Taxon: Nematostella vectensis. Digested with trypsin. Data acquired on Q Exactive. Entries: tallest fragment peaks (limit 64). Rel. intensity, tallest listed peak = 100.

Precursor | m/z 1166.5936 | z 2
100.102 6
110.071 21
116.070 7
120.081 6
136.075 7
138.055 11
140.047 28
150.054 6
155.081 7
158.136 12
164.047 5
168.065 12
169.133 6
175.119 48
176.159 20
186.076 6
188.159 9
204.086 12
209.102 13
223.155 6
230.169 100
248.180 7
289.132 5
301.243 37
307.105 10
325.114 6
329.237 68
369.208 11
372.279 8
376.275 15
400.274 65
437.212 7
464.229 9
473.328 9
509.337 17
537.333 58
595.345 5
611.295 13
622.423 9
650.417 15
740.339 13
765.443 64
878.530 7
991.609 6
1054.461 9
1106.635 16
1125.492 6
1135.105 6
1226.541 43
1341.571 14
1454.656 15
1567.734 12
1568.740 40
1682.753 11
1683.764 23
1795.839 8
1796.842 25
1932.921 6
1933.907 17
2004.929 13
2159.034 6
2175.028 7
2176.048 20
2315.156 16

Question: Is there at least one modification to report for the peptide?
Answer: The answer is yes: a TMT 6/10/11-plex tag on the N-terminus.

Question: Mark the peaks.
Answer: 175.119 (y1 +R), 464.229 (y4 +SAM), 611.295 (y5 +F), 740.339 (y6 +E), 1054.461 (y9 +GQE), 1125.492 (y10 +A), 1226.541 (y11 +T), 1341.571 (y12 +D), 1454.656 (y13 +L), 1567.734 (y14 +I), 1682.753 (y15 +D), 1795.839 (y16 +L), 1932.921 (y17 +H), 329.237 (b1 +(tmt)-V), 400.274 (b2 +A), 537.333 (b3 +H), 650.417 (b4 +L), 765.443 (b5 +D), 878.530 (b6 +I), 991.609 (b7 +L), 1106.635 (b8 +D), 289.132 (y2-NH3), 595.345 (b9-H2O++), 301.243 (a1), 372.279 (a2), 509.337 (a3), 622.423 (a4), 209.102 (int. AH), 437.212 (int. AHLD), 110.071 (imm H), 120.081 (imm F), 230.169 (tag ion)

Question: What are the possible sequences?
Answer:
1) (tmt)-VAHLDILDTAGQEEFSAMR	99%

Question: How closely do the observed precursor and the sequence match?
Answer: The mass error is -0.2 ppm, as the calculated m/z is 1166.5939.

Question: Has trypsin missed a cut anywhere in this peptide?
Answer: None.

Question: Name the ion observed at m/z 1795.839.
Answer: The peak at m/z 1795.839 comes from y16, that is, the last 16 residues (LDILDTAGQEEFSAMR), charge 1+.